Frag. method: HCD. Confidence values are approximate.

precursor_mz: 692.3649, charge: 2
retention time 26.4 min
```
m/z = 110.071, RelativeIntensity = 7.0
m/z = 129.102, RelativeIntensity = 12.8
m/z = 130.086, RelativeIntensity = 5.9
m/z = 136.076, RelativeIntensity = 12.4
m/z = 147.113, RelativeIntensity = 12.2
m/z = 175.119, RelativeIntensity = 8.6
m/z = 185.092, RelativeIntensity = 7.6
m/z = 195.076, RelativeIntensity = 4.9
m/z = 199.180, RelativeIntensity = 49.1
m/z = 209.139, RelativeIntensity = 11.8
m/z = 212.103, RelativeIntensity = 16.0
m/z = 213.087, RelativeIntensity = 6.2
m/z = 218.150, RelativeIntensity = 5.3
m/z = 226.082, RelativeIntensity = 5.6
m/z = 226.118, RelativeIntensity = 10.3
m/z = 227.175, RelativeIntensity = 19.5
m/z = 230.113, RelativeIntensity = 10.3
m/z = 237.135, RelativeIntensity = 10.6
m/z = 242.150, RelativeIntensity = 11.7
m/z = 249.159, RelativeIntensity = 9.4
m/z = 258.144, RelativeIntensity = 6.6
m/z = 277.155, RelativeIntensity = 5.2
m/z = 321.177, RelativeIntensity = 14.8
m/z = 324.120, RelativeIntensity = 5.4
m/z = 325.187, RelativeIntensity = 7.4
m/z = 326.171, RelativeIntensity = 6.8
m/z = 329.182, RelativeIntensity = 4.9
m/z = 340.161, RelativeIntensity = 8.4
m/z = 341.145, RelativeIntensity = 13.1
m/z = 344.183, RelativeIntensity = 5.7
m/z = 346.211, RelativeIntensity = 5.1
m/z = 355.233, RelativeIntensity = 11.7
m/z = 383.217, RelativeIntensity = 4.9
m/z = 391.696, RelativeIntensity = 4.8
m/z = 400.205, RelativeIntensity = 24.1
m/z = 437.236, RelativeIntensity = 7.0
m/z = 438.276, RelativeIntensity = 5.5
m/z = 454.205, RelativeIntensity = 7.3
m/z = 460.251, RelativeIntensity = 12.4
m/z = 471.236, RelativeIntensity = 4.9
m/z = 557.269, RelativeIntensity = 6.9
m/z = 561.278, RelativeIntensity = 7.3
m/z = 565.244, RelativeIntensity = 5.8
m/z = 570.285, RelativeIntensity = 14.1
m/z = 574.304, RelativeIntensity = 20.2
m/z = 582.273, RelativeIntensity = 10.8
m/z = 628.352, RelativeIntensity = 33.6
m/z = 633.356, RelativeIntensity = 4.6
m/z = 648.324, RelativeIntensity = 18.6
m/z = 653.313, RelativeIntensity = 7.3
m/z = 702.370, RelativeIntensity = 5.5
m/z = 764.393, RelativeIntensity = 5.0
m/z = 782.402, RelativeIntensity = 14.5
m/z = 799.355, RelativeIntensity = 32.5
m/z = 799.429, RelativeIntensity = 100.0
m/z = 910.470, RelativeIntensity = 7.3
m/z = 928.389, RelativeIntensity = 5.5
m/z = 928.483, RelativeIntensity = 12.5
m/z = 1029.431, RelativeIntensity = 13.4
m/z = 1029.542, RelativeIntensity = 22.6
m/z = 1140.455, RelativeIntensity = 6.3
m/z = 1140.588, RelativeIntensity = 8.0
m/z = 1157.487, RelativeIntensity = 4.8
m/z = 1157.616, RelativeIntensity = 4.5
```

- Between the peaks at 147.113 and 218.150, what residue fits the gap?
  The spacing of 71.037 matches alanine (A), whose residue mass is 71.037.

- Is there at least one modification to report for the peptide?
  No, nothing to report.

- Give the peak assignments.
  - 147.113: y1 +K
- 218.150: y2 +A
- 346.211: y3 +Q
- 460.251: y4 +N
- 400.205: y7^2+ +PQN
- 227.175: b2 +LL
- 355.233: b3 +Q
- 129.102: y1-18
- 130.086: y1-17
- 329.182: y3-17
- 557.269: y5-17
- 391.696: y7-17^2+
- 199.180: a2
- 340.161: int. PQN
- 454.205: int. PQNN

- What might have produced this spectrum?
  LLQTEPQNNQAK
Estimated confidence: confident, 99%
Lower-ranked matches: nothing close